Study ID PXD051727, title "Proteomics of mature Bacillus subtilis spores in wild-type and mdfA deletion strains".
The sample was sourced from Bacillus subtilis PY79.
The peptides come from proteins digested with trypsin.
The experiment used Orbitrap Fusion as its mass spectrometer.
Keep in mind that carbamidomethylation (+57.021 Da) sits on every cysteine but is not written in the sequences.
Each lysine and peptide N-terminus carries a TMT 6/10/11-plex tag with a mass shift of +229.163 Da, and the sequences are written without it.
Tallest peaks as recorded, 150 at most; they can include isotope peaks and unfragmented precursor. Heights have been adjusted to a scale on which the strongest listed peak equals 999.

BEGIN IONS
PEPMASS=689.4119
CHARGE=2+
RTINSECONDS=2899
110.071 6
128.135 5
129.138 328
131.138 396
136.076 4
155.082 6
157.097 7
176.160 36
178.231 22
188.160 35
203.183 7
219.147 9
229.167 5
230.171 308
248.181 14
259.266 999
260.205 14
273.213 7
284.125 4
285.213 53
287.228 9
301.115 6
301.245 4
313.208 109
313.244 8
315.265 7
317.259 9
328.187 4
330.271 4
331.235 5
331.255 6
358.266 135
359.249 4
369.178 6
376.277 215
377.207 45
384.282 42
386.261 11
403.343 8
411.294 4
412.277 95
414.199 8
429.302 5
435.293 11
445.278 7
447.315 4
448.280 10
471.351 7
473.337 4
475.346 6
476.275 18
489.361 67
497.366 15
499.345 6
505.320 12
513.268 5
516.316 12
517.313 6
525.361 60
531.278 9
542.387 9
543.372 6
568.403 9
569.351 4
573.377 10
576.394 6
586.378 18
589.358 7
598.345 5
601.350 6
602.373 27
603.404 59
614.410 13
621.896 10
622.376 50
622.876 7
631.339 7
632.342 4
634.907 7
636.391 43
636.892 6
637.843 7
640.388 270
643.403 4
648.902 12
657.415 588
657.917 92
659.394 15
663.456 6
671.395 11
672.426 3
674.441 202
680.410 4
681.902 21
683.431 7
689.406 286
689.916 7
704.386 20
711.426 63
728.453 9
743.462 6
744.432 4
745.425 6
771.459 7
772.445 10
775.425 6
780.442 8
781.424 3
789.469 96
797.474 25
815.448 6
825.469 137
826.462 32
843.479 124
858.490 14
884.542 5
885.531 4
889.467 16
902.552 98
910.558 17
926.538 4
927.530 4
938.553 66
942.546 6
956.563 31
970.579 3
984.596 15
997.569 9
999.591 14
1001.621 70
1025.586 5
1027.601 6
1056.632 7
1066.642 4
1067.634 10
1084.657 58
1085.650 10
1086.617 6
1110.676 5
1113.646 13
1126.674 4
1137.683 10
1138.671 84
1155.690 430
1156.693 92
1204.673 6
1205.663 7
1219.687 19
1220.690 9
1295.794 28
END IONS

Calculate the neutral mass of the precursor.
1376.809 Da, found by subtracting 1.00728 from the m/z and multiplying the difference by 2.

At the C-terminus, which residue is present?
The residue is lysine (K).

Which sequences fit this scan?
M[Oxidation]VLDANIK
Assignment confidence: 0.99
Alternative assignments: nothing close

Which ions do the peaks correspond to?
y1 +K	376.277
y2 +I	489.361
y3 +N	603.404
y4 +A	674.441
y5 +D	789.469
y6 +L	902.552
y7 +V	1001.621
b1 +M[Oxidation]	377.207
b2 +V	476.275
b3 +L	589.358
b4 +D	704.386
b5 +A	775.425
b6 +N	889.467
y1-H2O	358.266
y1-NH3	359.249
y2-H2O	471.351
y3-NH3	586.378
y4-NH3	657.415
y5-H2O	771.459
y5-NH3	772.445
y6-H2O	884.542
y6-NH3	885.531
y7-NH3	984.596
b2-CH4SO	412.277
b3-CH4SO	525.361
b4-CH4SO	640.388
b5-CH4SO	711.426
b6-CH4SO	825.469
b7-CH4SO	938.553
a2	448.280
precursor-H2O 2+	680.410
DAN internal	301.115
VLD internal	328.187
LDAN internal	414.199
cleaved tag	230.171
reporter	128.135
reporter	129.138
reporter	131.138

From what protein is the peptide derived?
NADH dehydrogenase (ahpF, P42974), residues 1 to 8.

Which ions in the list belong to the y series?
y1, y2, y3, y4, y5, y6 and y7.